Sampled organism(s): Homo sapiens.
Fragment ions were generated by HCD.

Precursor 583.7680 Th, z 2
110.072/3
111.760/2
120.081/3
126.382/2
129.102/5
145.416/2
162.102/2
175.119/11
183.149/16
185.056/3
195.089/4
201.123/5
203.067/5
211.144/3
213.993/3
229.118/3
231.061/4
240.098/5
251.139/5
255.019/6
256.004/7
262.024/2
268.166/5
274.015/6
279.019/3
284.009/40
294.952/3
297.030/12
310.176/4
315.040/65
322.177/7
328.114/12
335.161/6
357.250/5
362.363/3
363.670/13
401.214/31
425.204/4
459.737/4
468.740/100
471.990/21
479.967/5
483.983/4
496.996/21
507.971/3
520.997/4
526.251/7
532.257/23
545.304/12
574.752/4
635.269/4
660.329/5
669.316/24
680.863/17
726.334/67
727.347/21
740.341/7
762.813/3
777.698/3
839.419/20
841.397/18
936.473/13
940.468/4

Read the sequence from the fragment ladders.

At charge 2+, a precursor m/z of 583.7680 gives a neutral mass of 1165.521 Da.

The y-ion series, read from the C-terminus, with a start of 19.018 (water plus a proton):
y1 175.119: +156.101 = R
y3 401.214: +226.095 = maybe E + P; order not shown
y4 532.257: +131.043 = M
y5 669.316: +137.059 = H
y6 726.334: +57.018 = G
y7 839.419: +113.085 = L/I
y8 936.473: +97.054 = P
Difference between MH+ and the last y ion: 230.06 = possibly D + D

b series, read from the N-terminus, starting from a proton (1.007):
b2 231.061: +230.054 = possibly D + D
b3 328.114: +97.053 = P

Putting the steps together: <gap 230.054>PLGHM<gap 226.095>R. This is not a full sequence. Leu and Ile weigh the same, so both are written L.

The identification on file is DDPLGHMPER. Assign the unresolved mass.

230.054: DD, 230.054 by calculation
226.095: PE, 226.095 by calculation
Whole peptide: calculated 1165.519 Da, measured 1165.521.

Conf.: firm
Peak annotations: H immonium (110.07), y1 (175.12), int PL-CO (183.15), int GH (195.09), a2 (203.07), int PL (211.14), b2 (231.06), int PLG (268.17), b3 (328.11), y5^2 (335.16), y6^2 (363.67), y3 (401.21), y8-H2O^2 (459.74), y8^2 (468.74), y9^2 (526.25), y4 (532.26), y5 (669.32), y6 (726.33), y7 (839.42), y8 (936.47)